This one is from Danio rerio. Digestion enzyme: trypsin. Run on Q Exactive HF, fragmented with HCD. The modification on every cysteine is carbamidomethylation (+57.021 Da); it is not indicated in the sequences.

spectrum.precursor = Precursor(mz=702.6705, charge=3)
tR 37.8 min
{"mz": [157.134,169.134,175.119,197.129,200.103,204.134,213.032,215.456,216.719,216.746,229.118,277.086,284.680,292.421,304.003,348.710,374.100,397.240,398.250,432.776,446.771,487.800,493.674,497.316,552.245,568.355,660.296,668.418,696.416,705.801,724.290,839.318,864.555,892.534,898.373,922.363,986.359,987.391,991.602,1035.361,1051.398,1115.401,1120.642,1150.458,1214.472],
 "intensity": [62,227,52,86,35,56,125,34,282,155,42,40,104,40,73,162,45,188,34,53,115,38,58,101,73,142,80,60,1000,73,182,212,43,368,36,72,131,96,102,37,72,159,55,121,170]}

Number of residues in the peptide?
Number of residues: 18.

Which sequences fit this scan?
1. RIQVAQPVVEM[Oxidation]DGDEM[Oxidation]TR: 99%

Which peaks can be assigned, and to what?
y1 at 175.119 | y4 at 552.245 | y6 at 724.290 | y7 at 839.318 | y8 at 986.359 | y8²⁺ at 493.674 | y9 at 1115.401 | y10 at 1214.472 | y12²⁺ at 705.801 | b3 at 398.250 | b4 at 497.316 | b5 at 568.355 | b5²⁺ at 284.680 | b6 at 696.416 | b6²⁺ at 348.710 | b7²⁺ at 397.240 | b8 at 892.534 | b8²⁺ at 446.771 | b9 at 991.602 | b10 at 1120.642 | y6-CH4SO at 660.296 | y9-CH4SO at 1051.398 | y10-CH4SO at 1150.458 | b9-NH3²⁺ at 487.800 | a6 at 668.418 | int(PV-CO) at 169.134 | int(PV) at 197.129 | int(AQ) at 200.103 | int(VE) at 229.118 | int(EM[Oxidation]) at 277.086

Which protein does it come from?
Isocitrate dehydrogenase [NADP] (idh2, Q7ZUP6), residues 41 to 58.

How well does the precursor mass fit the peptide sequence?
The m/z calculates to 702.6700, so the error is +0.7 ppm.